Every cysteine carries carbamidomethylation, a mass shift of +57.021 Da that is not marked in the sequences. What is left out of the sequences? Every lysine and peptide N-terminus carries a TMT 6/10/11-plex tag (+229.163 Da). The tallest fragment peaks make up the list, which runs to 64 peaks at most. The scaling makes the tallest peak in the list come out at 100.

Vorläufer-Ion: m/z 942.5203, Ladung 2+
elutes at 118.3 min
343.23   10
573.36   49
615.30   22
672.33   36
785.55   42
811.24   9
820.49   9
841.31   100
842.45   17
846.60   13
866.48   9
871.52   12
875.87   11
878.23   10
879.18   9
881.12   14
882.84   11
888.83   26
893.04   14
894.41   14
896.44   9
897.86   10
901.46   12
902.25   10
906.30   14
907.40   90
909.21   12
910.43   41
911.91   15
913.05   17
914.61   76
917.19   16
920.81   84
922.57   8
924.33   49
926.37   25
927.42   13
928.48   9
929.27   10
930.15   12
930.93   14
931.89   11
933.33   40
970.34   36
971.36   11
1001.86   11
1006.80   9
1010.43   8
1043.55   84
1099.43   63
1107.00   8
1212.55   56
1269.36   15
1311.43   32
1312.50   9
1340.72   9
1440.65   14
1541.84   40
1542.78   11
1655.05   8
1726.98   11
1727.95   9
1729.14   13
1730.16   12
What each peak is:
615.30 → y(7)
841.31 → y(9)
970.34 → y(10)
1099.43 → y(11)
1212.55 → y(12)
1311.43 → y(13)
1440.65 → y(14)
1541.84 → y(15)
343.23 → b(1)
573.36 → b(3)
672.33 → b(4)
785.55 → b(5)
914.61 → b(6)
1043.55 → b(7)
1340.72 → b(10)
896.44 → b(6)-H2O
933.33 → parent-H2O^2
842.45 → y(9)+i
971.36 → y(10)+i
1312.50 → y(13)+i
1542.78 → y(15)+i
Candidates:
1) LTEVLEEPEAAGGIAR (prob. 0.99)
Modified residues: only the fixed ones | Molecular formula: C79[13C]4H139N20[15N]O28 | Calculated mass: 1883.0203 Da | Matched intensity: 51% | Bonds covered: 9 of 15 | Species: Homo sapiens | Measured neutral mass: 1883.026 Da | Stretches of unproven order: P8-E9, A11-R16

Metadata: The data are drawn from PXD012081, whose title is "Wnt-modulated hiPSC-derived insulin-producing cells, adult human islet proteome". Material from Homo sapiens was analysed. Recorded for this sample: run type: fraction series; material: hiPSC-derived pancreatic endocrine cells and adult pancreatic islets (mixed in TMT pool); extract: basic pH reversed-phase peptide fraction. The protease used was trypsin. Fragment spectra were generated by CID and measured on Orbitrap Fusion. Fragments were measured at unit resolution, so match them within 0.5 m/z.